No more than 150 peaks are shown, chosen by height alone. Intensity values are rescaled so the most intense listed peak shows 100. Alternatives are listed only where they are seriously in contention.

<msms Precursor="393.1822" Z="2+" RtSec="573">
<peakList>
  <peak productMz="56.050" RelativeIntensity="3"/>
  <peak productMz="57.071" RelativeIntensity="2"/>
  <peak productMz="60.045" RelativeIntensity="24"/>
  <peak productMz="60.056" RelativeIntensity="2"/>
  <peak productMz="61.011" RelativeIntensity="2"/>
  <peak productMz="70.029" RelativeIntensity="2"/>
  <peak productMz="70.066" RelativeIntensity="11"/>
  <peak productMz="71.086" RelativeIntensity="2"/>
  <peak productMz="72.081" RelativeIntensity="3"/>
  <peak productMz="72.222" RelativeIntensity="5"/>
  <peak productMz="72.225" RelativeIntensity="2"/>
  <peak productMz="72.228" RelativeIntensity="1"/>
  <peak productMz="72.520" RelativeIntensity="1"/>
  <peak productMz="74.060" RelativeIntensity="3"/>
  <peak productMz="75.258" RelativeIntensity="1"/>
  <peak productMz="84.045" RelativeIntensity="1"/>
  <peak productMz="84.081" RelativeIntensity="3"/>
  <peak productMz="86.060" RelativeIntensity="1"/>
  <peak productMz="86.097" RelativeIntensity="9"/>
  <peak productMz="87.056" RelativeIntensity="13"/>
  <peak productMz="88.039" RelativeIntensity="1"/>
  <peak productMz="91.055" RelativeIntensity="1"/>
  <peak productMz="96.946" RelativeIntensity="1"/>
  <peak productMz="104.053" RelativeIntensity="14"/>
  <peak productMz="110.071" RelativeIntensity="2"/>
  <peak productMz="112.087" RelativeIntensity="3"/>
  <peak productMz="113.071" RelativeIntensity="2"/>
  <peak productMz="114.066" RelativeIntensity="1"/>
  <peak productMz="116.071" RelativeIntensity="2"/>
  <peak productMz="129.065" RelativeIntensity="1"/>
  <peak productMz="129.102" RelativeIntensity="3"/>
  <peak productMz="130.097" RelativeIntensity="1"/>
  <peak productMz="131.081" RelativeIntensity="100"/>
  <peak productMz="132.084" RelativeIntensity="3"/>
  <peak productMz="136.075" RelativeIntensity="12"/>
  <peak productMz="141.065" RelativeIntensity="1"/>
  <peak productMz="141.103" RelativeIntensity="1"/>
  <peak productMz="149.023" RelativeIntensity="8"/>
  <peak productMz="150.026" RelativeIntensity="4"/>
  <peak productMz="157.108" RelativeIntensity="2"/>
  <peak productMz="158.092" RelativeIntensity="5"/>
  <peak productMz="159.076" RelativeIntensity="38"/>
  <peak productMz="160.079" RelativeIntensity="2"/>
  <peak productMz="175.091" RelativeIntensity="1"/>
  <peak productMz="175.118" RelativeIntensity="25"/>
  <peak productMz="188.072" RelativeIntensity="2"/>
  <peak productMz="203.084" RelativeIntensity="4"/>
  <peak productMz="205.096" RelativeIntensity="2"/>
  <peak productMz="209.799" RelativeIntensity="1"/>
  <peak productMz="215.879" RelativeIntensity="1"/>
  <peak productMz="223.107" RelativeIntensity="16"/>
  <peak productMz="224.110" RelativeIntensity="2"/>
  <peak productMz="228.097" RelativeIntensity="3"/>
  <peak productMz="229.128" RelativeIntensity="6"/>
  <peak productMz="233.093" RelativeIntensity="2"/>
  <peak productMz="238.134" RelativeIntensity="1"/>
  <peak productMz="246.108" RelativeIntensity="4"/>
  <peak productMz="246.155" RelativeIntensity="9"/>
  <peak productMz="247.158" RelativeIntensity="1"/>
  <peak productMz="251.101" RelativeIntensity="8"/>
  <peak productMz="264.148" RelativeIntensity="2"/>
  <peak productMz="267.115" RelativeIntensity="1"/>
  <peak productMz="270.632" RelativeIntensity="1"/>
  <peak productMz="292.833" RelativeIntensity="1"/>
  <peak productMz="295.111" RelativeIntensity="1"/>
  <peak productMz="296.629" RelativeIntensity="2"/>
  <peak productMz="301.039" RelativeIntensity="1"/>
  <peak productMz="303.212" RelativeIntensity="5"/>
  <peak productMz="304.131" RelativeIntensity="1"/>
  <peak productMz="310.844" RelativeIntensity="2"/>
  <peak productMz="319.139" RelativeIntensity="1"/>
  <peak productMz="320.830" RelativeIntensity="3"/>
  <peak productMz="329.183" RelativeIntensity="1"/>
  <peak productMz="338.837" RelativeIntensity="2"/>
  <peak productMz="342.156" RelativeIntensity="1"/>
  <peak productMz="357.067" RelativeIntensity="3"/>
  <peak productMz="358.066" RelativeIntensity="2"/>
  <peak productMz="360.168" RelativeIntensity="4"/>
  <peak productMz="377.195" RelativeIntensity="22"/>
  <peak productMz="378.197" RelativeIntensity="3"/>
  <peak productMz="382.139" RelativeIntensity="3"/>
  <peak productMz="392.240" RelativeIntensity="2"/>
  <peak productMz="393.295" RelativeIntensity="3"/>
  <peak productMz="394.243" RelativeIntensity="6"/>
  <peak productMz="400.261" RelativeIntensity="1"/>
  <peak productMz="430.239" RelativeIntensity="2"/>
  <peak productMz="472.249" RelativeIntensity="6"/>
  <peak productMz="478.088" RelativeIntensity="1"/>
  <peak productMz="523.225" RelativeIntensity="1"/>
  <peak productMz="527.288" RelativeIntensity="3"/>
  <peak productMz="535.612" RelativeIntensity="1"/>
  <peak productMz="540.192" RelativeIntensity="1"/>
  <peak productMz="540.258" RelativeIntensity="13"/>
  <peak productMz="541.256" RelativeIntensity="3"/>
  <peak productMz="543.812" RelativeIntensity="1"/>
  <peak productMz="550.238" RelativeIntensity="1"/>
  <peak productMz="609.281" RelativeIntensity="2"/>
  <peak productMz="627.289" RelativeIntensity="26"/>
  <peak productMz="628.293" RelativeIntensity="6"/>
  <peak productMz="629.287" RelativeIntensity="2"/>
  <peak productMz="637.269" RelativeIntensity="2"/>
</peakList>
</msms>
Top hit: SASYMAR
P(correct): 0.99
Modified residues: none; Chemical formula: C32H52N10O11S; Theoretical neutral mass: 784.3538 Da; Precursor mass error: -5.0 ppm; Share of listed intensity explained: 69%; Bond coverage: 5 of 6; Protein: S-adenosylmethionine synthase (metK, A0A0K2G880); Neutral mass: 784.350 Da; Residues whose order the peaks leave open: S1-A2
Ion assignments: a1+ at 60.045, imm(M) at 104.053, imm(R-NH3) at 112.087, a2+ at 131.081, a2+ isotope at 132.084, imm(Y) at 136.075, b2-H2O+ at 141.065, y1-H2O+ at 157.108, y1-NH3+ at 158.092, b2+ at 159.076, b2+ isotope at 160.079, internal MA-CO at 175.091, y1+ at 175.118, internal MA at 203.084, internal SY-CO at 223.107, internal SY-CO isotope at 224.110, b3-H2O+ at 228.097, y2-NH3+ at 229.128, internal SY-H2O at 233.093, b3+ at 246.108, y2+ at 246.155, y2+ isotope at 247.158, internal SY at 251.101, internal YM-CO at 267.115, y4++ at 270.632, internal YM at 295.111, y3-NH3+ at 360.168, y3+ at 377.195, y3+ isotope at 378.197, internal SYM at 382.139, y4+ at 540.258, y5-H2O+ at 609.281, y5+ at 627.289, y5+ isotope at 628.293

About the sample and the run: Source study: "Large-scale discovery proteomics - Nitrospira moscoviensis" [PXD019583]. Taxon: Nitrospira moscoviensis. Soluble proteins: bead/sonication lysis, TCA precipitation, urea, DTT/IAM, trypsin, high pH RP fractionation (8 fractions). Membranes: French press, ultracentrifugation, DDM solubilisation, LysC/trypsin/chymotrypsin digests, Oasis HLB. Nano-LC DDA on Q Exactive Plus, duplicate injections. Sample conditions: run type: fraction series; strain: M-1; genome: NZ_CP011801.1; material: cells; medium: NOB mineral salts medium with nitrite; setting: membrane bioreactor, steady state; extract: soluble protein fraction, high pH reversed-phase fractionated; fraction: high pH fraction 8. Protease used: trypsin.